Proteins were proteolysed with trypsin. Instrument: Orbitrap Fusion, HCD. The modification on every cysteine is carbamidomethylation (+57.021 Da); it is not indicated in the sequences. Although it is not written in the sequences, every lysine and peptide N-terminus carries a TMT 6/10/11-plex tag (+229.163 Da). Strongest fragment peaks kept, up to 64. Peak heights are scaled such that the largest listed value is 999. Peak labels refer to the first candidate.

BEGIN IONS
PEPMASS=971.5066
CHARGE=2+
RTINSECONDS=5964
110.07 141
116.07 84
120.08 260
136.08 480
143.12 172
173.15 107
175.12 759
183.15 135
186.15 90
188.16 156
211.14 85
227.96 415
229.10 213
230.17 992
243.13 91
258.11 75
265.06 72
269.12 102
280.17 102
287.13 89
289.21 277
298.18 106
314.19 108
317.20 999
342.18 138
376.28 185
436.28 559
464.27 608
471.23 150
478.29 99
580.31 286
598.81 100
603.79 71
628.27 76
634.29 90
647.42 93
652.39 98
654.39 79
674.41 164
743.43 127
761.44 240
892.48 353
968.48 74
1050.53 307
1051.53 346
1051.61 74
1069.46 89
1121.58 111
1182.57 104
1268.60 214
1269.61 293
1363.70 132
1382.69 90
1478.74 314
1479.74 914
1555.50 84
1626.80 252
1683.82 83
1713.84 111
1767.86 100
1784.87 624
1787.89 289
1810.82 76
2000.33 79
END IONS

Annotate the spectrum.
175.12: y1 | 580.31: y4 | 1050.53: y8 | 1268.60: y10 | 1478.74: y12 | 317.20: b1 | 464.27: b2 | 674.41: b4 | 761.44: b5 | 892.48: b6 | 287.13: y2-NH3 | 743.43: b5-H2O | 289.21: a1 | 436.28: a2 | 183.15: internal-PI-CO | 211.14: internal-PI | 229.10: internal-MP | 243.13: internal-IE | 280.17: internal-PIS-H2O | 298.18: internal-PIS | 342.18: internal-PMI | 471.23: internal-PMIE | 634.29: internal-PMIEY | 120.08: immonium F | 136.08: immonium Y | 230.17: cleaved tag | 1051.53: y8 13C | 1269.61: y10 13C

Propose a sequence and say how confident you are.
1. SFPISMPMIEYLER | high, 99%

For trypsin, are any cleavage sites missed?
It has none.

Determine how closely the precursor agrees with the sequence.
The computed m/z is 971.5044; the error is therefore +2.2 ppm.